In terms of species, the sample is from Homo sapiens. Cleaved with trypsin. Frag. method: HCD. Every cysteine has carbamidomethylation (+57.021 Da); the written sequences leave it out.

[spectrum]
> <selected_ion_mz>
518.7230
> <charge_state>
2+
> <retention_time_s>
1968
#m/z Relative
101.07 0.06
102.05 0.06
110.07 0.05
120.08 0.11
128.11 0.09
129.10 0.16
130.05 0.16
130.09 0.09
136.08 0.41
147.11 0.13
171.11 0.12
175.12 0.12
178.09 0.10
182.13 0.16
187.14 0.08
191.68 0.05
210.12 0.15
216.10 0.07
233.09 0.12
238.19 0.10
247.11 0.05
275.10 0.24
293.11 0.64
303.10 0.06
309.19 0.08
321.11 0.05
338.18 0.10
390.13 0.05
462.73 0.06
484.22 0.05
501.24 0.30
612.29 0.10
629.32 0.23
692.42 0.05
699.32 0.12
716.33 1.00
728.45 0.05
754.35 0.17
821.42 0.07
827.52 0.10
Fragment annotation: {"175.12": "y1 +R", "338.18": "y2 +Y", "501.24": "y3 +Y", "716.33": "y5 +SQ", "321.11": "b2 +(ac)-DY", "303.10": "b2-H2O", "390.13": "b3-H2O", "130.05": "a1", "293.11": "a2", "216.10": "int. SQ", "101.07": "immonium Q", "136.08": "immonium Y"}
Candidate: (ac)-DYSQYYR
Confidence in the match: 95%
Intensity explained: 51% | Organism: Homo sapiens | Stretches of unproven order: D1-Y2, S3-Q4